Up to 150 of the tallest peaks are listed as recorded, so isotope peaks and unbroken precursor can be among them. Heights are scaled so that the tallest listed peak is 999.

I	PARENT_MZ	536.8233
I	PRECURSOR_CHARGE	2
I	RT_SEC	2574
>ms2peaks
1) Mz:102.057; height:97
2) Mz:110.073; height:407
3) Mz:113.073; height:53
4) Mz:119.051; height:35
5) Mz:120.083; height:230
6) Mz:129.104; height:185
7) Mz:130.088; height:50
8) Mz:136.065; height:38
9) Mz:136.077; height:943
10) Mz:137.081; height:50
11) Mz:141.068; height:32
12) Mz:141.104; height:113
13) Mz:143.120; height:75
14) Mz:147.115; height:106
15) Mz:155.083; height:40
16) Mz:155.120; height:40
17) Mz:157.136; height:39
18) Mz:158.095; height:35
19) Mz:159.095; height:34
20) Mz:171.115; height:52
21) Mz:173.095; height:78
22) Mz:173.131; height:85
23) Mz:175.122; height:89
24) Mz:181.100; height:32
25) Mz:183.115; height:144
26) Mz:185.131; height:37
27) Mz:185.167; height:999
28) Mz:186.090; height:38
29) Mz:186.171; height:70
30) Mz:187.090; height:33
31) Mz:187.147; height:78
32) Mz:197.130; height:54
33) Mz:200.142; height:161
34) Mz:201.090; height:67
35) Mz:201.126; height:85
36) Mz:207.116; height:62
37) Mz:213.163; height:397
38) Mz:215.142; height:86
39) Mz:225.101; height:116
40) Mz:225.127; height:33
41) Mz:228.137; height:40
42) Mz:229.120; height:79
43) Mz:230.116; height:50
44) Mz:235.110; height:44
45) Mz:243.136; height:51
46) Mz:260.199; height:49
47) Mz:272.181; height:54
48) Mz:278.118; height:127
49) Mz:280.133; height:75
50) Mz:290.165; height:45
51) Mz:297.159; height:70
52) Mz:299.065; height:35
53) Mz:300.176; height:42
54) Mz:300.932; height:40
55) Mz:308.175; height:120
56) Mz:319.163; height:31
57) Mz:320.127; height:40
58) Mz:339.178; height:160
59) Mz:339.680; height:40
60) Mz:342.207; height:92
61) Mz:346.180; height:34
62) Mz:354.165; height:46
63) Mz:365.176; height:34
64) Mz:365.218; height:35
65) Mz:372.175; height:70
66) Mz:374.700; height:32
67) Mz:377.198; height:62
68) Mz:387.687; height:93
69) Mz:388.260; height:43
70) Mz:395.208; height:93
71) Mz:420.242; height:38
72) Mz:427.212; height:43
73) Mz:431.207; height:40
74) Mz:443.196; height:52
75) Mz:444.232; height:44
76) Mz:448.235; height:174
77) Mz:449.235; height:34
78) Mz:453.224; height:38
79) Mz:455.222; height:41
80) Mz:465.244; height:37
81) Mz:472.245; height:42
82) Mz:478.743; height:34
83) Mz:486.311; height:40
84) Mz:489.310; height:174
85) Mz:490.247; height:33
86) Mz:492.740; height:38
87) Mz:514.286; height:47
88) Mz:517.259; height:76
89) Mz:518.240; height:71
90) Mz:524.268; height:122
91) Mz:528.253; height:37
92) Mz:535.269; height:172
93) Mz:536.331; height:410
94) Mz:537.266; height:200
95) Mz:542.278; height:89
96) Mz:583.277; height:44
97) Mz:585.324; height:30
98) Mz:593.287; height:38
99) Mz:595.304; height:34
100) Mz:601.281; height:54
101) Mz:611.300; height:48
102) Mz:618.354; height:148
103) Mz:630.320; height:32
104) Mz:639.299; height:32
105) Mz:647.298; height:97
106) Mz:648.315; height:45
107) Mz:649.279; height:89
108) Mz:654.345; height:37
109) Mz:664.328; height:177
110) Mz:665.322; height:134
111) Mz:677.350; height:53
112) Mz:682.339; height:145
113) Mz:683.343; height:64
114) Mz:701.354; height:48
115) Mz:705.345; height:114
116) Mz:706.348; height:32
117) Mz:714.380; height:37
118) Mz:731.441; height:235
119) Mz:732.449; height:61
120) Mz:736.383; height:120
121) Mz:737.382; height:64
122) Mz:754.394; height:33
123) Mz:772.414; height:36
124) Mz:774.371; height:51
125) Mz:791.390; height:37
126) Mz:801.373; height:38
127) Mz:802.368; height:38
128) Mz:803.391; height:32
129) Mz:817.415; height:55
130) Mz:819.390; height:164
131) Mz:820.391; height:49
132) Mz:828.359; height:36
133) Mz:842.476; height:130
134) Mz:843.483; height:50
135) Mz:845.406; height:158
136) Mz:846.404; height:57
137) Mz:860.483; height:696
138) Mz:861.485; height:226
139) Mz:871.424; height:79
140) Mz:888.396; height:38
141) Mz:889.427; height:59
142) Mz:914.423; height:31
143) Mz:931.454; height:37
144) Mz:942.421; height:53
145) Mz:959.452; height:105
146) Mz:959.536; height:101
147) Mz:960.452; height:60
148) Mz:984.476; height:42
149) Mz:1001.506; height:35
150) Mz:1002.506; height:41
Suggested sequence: IVELETQLK
Match confidence: confident, 99%
Could also be: none in contention
Formula: C48H85N11O16 | Monoisotopic mass: 1071.6176 Da | Precursor mass error: +13.5 ppm | Matched intensity: 28% | Cleavages seen: 7 of 8 | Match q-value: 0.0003 | Residues the ladder does not order: I1-V2
Assignments:
- a2+, 185.167
- y7+, 860.483
- b2+, 213.163
- y6+, 731.441
- y7+ isotope, 861.485
- y1-H2O+, 129.104
- y4+, 489.310
- y5+, 618.354
- y7-H2O+, 842.476
- y1+, 147.115
- imm E, 102.057
- b3+, 342.207
- a2+ isotope, 186.171
- y6+ isotope, 732.449
- y7-H2O+ isotope, 843.483
- y1-NH3+, 130.088
- y2+, 260.199
- y3+, 388.260
- int. LETQ, 472.245

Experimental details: Sample details: material: bacterial cells; medium: meat simulation medium; time: exponential growth phase. Proteins were proteolysed with trypsin. The spectra come from Q Exactive HF-X, and fragmentation was by HCD.